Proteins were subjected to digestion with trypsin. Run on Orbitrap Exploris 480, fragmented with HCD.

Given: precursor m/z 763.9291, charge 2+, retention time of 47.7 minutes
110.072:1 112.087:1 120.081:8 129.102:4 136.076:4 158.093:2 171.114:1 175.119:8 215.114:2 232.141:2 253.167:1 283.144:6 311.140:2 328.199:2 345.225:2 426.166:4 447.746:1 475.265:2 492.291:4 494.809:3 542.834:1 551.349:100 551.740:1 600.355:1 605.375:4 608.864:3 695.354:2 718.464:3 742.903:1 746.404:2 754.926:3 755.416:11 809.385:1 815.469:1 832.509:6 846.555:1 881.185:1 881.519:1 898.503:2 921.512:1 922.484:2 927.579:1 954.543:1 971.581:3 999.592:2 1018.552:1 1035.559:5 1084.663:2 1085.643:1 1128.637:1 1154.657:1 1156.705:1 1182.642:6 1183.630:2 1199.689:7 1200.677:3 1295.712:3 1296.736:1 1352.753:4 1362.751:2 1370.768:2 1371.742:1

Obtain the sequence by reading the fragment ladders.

The precursor ion (m/z 763.9291, charge 2+) has a neutral mass of 1525.844 Da.

y fragments, read from the C-terminus, starting with one water and one proton (19.018):
y1 175.119: +156.101 = R
y2 232.141: +57.022 = G
y3 345.225: +113.084 = L/I
y4 492.291: +147.066 = F
y5 605.375: +113.084 = L/I
y6 718.464: +113.089 = L/I
y7 832.509: +114.045 = N
From the final y ion to the whole peptide (MH+): 694.34 = an unassigned stretch

Reading from the N-terminal end, the b series starts at a proton (1.007):
b2 311.140: +310.133 = a gap (could be F + Y, in either order)
b3 426.166: +115.026 = D
b5 695.354: +269.188 = a gap (could be L/I + R, in either order)
b6 809.385: +114.031 = N
b7 922.484: +113.099 = L/I
b8 1035.559: +113.075 = L/I
b9 1182.642: +147.083 = F
b10 1295.712: +113.070 = L/I
b11 1352.753: +57.041 = G
Gap between the last b ion and the whole peptide (MH+, less water): 156.09 = R

Partial sequence: <310.133>D<269.188>NLLFLGR. I and L are not distinguished.

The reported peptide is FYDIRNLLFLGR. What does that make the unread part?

FY accounts for the 310.133 gap (calc. 310.132).
IR accounts for the 269.188 gap (calc. 269.185).
Peptide mass: 1525.841 Da (calculated).

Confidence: firm
Explained peaks:
- y1 +R, 175.12
- y2 +G, 232.14
- y3 +L, 345.23
- y4 +F, 492.29
- y5 +L, 605.38
- y6 +L, 718.46
- y7 +N, 832.51
- y8(2+) +R, 494.81
- y9(2+) +I, 551.35
- y10(2+) +D, 608.86
- b2 +FY, 311.14
- b3 +D, 426.17
- b5 +IR, 695.35
- b6 +N, 809.39
- b7 +L, 922.48
- b8 +L, 1035.56
- b9 +F, 1182.64
- b10 +L, 1295.71
- b11 +G, 1352.75
- y1-17, 158.09
- y2-17, 215.11
- y3-17, 328.20
- y4-17, 475.27
- y7-17, 815.47
- y8-17, 971.58
- y9-17, 1084.66
- y9-17(2+), 542.83
- y10-17, 1199.69
- y10-17(2+), 600.36
- y11-17, 1362.75
- b8-17, 1018.55
- a2, 283.14
- precursor-18(2+), 754.93
- precursor-17(2+), 755.42
- int LG, 171.11
- imm(R-17), 112.09
- imm(F), 120.08
- imm(Y), 136.08